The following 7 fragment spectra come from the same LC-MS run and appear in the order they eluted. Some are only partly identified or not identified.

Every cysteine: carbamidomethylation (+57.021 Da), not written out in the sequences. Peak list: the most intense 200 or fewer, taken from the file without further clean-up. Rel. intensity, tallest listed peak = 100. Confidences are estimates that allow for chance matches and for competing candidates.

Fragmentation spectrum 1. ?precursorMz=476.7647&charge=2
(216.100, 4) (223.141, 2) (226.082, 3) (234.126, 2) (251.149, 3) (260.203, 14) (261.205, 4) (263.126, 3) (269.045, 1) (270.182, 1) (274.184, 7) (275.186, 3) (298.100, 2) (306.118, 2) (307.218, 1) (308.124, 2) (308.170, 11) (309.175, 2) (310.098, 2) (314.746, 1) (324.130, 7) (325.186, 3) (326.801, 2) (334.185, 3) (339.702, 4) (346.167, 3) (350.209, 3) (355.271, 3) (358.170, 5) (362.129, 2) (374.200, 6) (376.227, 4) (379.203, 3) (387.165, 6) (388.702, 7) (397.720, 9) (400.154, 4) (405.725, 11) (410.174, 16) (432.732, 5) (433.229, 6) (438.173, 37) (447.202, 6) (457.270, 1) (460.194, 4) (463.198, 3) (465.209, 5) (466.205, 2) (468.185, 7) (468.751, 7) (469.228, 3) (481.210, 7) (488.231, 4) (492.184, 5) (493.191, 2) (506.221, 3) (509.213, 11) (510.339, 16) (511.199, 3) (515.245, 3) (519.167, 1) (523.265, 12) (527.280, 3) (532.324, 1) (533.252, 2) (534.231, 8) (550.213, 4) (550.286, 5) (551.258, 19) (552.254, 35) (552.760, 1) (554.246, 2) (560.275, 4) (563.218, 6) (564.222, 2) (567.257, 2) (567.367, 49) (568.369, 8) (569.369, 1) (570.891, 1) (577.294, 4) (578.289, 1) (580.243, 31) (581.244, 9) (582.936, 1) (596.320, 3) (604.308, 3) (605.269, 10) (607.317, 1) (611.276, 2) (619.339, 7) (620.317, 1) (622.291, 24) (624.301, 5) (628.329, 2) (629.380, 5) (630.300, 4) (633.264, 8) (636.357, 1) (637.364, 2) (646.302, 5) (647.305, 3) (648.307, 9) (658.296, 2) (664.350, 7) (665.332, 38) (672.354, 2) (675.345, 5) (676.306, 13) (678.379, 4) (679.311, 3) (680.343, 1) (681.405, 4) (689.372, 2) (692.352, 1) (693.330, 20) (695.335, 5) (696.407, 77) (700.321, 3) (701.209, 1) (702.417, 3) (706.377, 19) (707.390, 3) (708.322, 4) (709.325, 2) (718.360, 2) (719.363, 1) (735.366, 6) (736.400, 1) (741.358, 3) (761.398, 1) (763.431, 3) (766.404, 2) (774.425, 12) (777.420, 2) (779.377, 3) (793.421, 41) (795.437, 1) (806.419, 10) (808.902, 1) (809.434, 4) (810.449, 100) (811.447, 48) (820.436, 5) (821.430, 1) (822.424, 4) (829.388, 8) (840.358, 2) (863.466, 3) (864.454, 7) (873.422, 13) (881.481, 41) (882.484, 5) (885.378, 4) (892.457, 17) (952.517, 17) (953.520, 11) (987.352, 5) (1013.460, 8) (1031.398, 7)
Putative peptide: AANEGHIIK - secure, 99%
Annotation:
* 510.34 = y4
* 567.37 = y5
* 696.41 = y6
* 810.45 = y7
* 405.73 = y7^2+
* 881.48 = y8
* 580.24 = b6
* 693.33 = b7
* 806.42 = b8
* 355.27 = y3-H2O
* 678.38 = y6-H2O
* 339.70 = y6-H2O^2+
* 793.42 = y7-NH3
* 863.47 = y8-H2O
* 864.45 = y8-NH3
* 432.73 = y8-NH3^2+
* 563.22 = b6-NH3
* 676.31 = b7-NH3
* 552.25 = a6
* 665.33 = a7
* 952.52 = p
* 251.15 = int(HI)
* 306.12 = int(EGH-H2O)
* 308.17 = int(GHI)
* 324.13 = int(EGH)
* 438.17 = int(NEGH)
* 309.18 = int(GHI) isotope
* 564.22 = b6-NH3 isotope
* 568.37 = y5 isotope
* 569.37 = y5 2nd isotope
* 581.24 = b6 isotope
* 811.45 = y7 isotope
* 882.48 = y8 isotope
* 953.52 = p isotope

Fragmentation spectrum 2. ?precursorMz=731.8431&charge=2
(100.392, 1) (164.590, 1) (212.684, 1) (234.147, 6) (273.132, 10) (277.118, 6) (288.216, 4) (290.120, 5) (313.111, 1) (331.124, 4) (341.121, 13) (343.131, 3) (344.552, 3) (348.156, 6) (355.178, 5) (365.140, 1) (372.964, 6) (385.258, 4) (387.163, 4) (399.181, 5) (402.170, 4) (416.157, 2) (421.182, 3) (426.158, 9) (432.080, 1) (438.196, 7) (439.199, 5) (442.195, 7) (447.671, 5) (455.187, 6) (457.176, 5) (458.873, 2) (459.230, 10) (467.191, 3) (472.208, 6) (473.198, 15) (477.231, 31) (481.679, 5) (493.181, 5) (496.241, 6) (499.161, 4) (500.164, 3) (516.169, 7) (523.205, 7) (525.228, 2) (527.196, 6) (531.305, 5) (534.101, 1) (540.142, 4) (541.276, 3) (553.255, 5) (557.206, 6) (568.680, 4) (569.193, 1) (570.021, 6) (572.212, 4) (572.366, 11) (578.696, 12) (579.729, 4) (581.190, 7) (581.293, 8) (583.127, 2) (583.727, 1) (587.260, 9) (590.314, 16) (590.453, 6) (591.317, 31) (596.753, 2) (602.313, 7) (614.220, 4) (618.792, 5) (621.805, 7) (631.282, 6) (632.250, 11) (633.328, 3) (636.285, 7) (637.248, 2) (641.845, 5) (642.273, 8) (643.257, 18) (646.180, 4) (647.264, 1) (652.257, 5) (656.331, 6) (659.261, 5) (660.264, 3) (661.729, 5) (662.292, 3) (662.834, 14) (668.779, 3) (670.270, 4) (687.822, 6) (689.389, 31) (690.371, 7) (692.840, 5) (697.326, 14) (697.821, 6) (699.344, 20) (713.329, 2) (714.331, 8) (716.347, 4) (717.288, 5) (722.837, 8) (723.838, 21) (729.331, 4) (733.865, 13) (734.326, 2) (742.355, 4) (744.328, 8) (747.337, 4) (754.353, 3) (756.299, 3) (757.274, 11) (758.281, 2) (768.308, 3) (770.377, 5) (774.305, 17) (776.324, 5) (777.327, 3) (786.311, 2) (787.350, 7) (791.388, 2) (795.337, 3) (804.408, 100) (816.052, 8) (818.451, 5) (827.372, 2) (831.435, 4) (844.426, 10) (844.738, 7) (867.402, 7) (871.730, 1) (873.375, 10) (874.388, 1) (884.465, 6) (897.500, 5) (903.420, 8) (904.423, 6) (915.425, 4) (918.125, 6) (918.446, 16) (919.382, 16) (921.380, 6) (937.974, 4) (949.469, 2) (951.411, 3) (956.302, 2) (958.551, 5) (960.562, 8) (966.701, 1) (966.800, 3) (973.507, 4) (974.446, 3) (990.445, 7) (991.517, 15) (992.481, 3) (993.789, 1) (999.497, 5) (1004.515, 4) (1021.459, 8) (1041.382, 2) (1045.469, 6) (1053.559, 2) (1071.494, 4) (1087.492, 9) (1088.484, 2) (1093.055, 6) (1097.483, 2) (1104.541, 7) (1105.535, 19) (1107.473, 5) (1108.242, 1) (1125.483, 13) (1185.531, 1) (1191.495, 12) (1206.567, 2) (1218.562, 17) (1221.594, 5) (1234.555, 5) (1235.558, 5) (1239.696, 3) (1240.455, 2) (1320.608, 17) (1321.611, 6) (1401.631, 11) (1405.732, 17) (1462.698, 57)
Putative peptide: AASENWDVIQDSK - secure, 99%
Annotation:
* 234.15 = y2
* 477.23 = y4
* 590.31 = y5
* 689.39 = y6
* 804.41 = y7
* 1104.54 = y9
* 1320.61 = y11
* 473.20 = b5
* 774.31 = b7
* 873.38 = b8
* 1087.49 = y9-NH3
* 687.82 = y12-NH3^2+
* 455.19 = b5-H2O
* 756.30 = b7-H2O
* 757.27 = b7-NH3
* 1097.48 = b10-NH3
* 722.84 = p-H2O^2+
* 331.12 = int(SEN)
* 416.16 = int(NWD)
* 758.28 = b7-NH3 isotope
* 1321.61 = y11 isotope

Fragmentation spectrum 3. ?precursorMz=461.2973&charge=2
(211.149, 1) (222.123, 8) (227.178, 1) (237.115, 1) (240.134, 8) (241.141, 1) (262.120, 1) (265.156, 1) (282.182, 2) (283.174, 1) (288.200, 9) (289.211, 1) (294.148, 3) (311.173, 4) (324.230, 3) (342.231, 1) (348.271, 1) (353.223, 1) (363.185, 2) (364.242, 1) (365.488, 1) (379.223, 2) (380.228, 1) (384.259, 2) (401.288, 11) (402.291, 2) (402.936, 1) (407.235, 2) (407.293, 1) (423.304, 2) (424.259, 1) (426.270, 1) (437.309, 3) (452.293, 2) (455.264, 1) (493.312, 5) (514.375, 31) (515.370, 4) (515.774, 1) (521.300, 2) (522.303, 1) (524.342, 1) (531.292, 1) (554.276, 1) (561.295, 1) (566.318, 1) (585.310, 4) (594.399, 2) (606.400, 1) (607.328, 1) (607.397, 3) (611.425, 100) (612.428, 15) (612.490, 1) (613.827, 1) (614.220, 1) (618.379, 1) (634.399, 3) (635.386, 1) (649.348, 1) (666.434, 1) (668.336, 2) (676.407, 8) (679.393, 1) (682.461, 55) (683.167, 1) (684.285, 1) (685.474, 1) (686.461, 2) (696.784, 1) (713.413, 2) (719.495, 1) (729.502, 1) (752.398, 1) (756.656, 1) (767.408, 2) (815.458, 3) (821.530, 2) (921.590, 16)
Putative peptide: [Gln->pyro-Glu]-QKAPLIIR - secure, 99%
Annotation:
* 288.20 = y2
* 401.29 = y3
* 514.38 = y4
* 611.43 = y5
* 682.46 = y6
* 240.13 = b2
* 311.17 = b3
* 521.30 = b5
* 634.40 = b6
* 384.26 = y3-NH3
* 594.40 = y5-NH3
* 222.12 = b2-H2O
* 294.15 = b3-NH3
* 283.17 = a3
* 493.31 = a5
* 606.40 = a6
* 452.29 = p-H2O^2+
* 921.59 = p
* 227.18 = int(LI)
* 282.18 = int(APL)
* 324.23 = int(PLI)
* 402.29 = y3 isotope
* 522.30 = b5 isotope
* 612.43 = y5 isotope

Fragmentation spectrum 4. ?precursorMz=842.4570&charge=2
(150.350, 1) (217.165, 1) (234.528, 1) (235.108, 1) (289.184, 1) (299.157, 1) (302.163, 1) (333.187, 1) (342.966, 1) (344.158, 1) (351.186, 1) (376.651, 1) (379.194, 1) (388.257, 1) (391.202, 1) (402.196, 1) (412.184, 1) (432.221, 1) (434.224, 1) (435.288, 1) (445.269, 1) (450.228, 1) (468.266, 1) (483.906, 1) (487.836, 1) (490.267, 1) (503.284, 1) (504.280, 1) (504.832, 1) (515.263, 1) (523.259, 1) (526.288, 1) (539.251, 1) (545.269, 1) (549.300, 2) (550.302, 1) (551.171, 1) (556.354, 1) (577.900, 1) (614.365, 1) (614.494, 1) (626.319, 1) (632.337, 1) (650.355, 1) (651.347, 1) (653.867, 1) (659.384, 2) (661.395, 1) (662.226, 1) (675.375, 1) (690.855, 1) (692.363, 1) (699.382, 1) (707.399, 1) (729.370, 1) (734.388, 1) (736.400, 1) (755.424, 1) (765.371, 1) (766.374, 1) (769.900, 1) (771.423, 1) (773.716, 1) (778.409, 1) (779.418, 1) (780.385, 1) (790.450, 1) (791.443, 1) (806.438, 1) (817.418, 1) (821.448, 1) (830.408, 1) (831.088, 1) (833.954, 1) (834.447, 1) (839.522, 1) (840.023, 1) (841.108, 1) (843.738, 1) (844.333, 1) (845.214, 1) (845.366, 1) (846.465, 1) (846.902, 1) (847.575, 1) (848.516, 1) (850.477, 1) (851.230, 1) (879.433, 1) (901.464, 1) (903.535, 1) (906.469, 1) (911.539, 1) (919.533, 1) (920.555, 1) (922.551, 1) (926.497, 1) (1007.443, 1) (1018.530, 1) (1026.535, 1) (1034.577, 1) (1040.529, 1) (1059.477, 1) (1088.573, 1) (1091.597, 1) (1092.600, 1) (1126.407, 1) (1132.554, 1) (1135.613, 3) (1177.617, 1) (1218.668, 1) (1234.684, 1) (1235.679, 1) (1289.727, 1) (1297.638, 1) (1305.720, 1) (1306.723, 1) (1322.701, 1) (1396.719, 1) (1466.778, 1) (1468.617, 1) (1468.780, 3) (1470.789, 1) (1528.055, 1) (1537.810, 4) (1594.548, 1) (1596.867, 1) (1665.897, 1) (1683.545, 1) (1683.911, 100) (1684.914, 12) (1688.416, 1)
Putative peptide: SKYAVTDLFRDVAAK - probable, 90%
Annotation:
* 289.18 = y3
* 388.26 = y4
* 503.28 = y5
* 659.38 = y6
* 806.44 = y7
* 919.53 = y8
* 1034.58 = y9
* 1135.61 = y10
* 1234.68 = y11
* 1305.72 = y12
* 1468.78 = y13
* 1596.87 = y14
* 379.19 = b3
* 450.23 = b4
* 549.30 = b5
* 650.36 = b6
* 765.37 = b7
* 1466.78 = b13
* 1537.81 = b14
* 432.22 = b4-H2O
* 632.34 = b6-H2O
* 833.95 = p-NH3^2+
* 1683.91 = p
* 550.30 = b5 isotope
* 766.37 = b7 isotope
* 1306.72 = y12 isotope
* 1684.91 = p isotope

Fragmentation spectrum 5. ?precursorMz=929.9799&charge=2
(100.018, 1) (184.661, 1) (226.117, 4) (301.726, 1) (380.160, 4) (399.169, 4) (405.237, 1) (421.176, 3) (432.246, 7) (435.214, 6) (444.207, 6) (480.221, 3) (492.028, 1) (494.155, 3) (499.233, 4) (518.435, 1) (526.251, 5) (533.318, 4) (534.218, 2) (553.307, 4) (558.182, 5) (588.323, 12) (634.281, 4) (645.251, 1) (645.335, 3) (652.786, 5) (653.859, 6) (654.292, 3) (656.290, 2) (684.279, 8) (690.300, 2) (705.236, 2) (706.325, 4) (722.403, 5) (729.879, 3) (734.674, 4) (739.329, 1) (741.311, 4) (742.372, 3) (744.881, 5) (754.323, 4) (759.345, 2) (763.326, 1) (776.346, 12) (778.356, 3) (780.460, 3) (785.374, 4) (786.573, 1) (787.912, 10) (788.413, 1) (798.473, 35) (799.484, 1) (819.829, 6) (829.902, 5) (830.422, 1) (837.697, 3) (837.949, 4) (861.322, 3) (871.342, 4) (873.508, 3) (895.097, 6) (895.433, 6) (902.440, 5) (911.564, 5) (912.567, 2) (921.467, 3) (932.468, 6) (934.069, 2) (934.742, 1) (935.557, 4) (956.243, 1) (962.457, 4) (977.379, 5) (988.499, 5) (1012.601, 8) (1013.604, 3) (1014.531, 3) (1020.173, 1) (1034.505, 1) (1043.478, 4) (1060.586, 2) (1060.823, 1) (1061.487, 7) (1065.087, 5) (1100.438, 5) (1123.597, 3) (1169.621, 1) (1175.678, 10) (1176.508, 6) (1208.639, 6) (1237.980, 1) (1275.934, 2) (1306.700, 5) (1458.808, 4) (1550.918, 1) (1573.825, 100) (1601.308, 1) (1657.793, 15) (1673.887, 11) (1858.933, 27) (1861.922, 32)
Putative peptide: GEVPDGEYTIPLGVADVK - probable, 90%
Annotation:
* 432.25 = y4
* 798.47 = y8
* 911.56 = y9
* 1012.60 = y10
* 1175.68 = y11
* 1573.83 = y15
* 684.28 = b7
* 1061.49 = b10
* 780.46 = y8-H2O
* 729.88 = y14-H2O^2+
* 1043.48 = b10-H2O
* 656.29 = a7
* 921.47 = p-NH3^2+
* 912.57 = y9 isotope
* 1013.60 = y10 isotope

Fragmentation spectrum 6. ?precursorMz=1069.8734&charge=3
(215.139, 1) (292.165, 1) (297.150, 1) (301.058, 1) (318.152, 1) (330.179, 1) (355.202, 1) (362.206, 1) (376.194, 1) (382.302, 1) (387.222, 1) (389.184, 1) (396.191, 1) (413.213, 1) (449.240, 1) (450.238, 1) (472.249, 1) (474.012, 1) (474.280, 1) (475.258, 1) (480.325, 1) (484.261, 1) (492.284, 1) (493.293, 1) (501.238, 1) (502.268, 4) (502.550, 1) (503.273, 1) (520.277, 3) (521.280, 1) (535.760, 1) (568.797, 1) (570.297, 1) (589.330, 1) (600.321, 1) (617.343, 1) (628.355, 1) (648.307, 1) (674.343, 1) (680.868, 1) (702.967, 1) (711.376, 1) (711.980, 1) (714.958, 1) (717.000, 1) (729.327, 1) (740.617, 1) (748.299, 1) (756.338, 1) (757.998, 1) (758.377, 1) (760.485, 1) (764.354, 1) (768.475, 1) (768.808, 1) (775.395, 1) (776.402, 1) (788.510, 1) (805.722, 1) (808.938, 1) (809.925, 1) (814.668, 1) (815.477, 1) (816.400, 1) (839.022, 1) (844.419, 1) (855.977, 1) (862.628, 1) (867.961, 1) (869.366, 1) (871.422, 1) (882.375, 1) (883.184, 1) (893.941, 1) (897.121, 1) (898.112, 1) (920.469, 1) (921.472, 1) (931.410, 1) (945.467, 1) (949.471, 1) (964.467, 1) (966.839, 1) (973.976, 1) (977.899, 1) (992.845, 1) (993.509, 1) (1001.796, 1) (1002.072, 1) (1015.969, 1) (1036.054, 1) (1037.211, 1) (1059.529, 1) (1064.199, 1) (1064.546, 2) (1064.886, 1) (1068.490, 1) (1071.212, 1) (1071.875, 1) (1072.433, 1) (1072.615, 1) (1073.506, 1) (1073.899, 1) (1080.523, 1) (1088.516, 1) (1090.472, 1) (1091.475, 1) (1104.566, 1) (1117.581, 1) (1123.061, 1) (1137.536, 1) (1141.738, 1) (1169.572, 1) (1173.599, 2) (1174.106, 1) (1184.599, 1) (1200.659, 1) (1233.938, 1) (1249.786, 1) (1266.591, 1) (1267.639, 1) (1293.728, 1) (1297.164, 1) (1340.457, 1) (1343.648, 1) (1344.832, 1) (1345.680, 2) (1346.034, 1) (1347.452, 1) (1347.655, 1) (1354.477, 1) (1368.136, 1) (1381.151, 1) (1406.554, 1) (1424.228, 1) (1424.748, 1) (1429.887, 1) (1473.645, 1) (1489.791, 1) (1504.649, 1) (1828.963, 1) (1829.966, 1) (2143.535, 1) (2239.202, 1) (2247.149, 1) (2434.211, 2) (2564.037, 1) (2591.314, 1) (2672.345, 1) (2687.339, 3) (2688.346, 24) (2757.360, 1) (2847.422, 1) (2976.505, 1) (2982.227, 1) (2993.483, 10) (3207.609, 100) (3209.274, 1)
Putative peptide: TLFSAPGTSTSSEIPLEEQKEMGLTDGLIR - uncertain, 60%
Annotation:
* 1104.57 = y10
* 680.87 = y12^2+
* 1489.79 = y13
* 809.93 = y14^2+
* 1828.96 = y16
* 1036.05 = y18^2+
* 1123.06 = y20^2+
* 1173.60 = y21^2+
* 2591.31 = y24
* 2688.35 = y25
* 949.47 = y27^3+
* 2993.48 = y28
* 215.14 = b2
* 362.21 = b3
* 449.24 = b4
* 520.28 = b5
* 674.34 = b7
* 775.40 = b8
* 1137.54 = b12
* 1266.59 = b13
* 1267.64 = b24^2+
* 2976.51 = y28-NH3
* 502.27 = b5-H2O
* 844.42 = b9-H2O
* 945.47 = b10-H2O
* 492.28 = a5
* 1064.20 = p-NH3^3+
* 3207.61 = p
* 389.18 = int(KEM)
* 503.27 = b5-H2O isotope
* 521.28 = b5 isotope
* 776.40 = b8 isotope
* 1174.11 = y21^2+ isotope
* 1829.97 = y16 isotope

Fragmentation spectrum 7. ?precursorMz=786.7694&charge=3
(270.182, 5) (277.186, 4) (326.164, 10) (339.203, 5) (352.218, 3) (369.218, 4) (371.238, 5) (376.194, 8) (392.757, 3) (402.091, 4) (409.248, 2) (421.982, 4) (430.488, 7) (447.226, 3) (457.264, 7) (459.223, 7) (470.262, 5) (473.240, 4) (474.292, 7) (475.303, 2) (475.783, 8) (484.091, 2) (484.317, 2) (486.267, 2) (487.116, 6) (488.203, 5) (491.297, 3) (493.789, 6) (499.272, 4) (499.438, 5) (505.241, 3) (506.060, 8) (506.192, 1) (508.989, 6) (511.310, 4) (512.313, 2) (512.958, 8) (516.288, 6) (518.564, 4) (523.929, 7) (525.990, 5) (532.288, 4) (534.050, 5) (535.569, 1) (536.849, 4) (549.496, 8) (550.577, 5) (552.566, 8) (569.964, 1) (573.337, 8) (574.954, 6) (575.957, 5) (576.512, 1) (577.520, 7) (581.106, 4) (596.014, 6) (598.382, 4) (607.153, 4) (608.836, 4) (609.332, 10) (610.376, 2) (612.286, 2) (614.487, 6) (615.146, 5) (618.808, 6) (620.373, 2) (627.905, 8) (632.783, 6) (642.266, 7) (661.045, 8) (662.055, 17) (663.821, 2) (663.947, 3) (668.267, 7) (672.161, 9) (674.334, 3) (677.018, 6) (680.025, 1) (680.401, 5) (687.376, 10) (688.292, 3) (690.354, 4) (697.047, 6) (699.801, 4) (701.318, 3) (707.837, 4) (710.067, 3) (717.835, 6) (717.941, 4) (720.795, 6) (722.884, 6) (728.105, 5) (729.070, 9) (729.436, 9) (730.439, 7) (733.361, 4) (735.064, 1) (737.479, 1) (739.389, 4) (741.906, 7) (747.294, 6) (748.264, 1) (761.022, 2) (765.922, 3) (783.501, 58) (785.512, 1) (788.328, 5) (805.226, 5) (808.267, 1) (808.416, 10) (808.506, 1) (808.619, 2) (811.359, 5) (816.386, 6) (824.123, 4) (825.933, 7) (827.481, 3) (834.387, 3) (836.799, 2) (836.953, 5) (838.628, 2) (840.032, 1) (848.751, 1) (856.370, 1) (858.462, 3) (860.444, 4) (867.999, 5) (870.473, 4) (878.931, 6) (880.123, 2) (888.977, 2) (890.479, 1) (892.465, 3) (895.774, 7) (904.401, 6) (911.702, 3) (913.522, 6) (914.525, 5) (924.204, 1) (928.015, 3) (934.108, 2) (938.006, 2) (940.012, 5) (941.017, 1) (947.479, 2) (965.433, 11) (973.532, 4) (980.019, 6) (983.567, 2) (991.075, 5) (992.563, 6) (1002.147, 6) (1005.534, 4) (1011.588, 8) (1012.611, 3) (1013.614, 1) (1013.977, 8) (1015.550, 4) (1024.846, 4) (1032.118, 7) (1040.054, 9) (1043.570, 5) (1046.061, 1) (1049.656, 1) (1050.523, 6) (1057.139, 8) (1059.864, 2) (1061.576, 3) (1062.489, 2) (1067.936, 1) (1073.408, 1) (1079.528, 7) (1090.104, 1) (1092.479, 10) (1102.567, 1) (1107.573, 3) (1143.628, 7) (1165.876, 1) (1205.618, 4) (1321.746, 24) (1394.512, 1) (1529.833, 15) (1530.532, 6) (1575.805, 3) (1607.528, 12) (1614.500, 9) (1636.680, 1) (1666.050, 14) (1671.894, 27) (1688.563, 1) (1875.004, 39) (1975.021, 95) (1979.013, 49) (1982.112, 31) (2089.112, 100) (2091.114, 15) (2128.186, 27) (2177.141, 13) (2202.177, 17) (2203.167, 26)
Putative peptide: GVIITVENFDKMPMPIVLDVK - probable, 90%
Annotation:
* 474.29 = y4
* 783.50 = y7
* 1011.59 = y9
* 1875.00 = y16
* 938.01 = y16^2+
* 2089.11 = y18
* 697.05 = y18^3+
* 2202.18 = y19
* 270.18 = b3
* 484.32 = b5
* 973.53 = b9
* 608.84 = b11^2+
* 722.88 = b13^2+
* 1575.81 = b14
* 457.26 = y4-NH3
* 980.02 = y17-NH3^2+
* 505.24 = int(NFDK)
* 506.19 = int(ENFD)
* 2203.17 = y19 isotope

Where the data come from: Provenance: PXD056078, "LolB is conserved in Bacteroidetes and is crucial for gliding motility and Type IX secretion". Sample source (organism): Flavobacterium johnsoniae. Outer membrane fractions of Flavobacterium johnsoniae wild type and lolA1 or lolB1 deletion strains grown in rich CYE medium were compared by label-free proteomics. The aim was to see which outer membrane proteins and lipoproteins, especially gliding and Type IX secretion components, depend on LolA1 and LolB1. Cleavage enzyme: trypsin. The mass spectrometer used for acquisition was timsTOF Pro.